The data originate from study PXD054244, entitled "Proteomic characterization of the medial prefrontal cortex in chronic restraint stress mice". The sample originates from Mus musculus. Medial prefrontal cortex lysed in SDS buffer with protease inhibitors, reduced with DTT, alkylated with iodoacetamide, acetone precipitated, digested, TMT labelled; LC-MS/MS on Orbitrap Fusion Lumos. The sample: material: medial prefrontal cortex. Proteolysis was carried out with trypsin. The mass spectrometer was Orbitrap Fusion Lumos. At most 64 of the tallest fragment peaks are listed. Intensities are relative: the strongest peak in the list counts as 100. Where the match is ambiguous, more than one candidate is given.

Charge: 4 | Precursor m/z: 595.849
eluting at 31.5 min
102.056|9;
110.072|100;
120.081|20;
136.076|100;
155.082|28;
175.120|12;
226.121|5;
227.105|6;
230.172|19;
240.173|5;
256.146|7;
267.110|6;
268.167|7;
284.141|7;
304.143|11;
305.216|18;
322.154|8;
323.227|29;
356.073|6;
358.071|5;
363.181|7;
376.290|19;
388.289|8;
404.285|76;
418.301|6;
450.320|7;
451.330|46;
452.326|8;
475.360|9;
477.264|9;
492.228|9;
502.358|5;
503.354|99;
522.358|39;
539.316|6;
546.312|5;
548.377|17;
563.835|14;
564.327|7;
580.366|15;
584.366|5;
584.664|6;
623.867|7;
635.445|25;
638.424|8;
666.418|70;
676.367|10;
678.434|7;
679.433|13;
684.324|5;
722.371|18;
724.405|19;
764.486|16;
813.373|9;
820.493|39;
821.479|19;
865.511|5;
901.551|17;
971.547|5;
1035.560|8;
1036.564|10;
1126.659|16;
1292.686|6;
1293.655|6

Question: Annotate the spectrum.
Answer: 102.056 (imm. E), 110.072 (imm. H), 136.076 (imm. Y), 155.082 (int. PG), 226.121 (int. PQ), 267.110 (int. HE), 268.167 (int. PGL), 304.143 (int. PSH-H2O), 305.216 (tag ion), 322.154 (int. PSH), 363.181 (int. HPQ), 376.290 (a1), 404.285 (b1), 475.360 (a2), 503.354 (b2), 522.358 (y2), 563.835 (y7^2), 635.445 (y3), 638.424 (a3), 666.418 (b3), 684.324 (int. PSHPQH), 724.405 (y10^2), 764.486 (y4), 820.493 (b5), 901.551 (y5), 1126.659 (y7)

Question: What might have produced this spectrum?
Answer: (tmtpro)-VVYPGLPSHPQHELAK(tmtpro) (very high)

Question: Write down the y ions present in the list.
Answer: y2, y3, y4, y5, y7 and y10.

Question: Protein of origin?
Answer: Cystathionine gamma-lyase (Cth, Q8VCN5), residues 288 to 303.

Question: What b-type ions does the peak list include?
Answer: b1, b2, b3 and b5.

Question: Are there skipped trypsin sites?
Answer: There are none.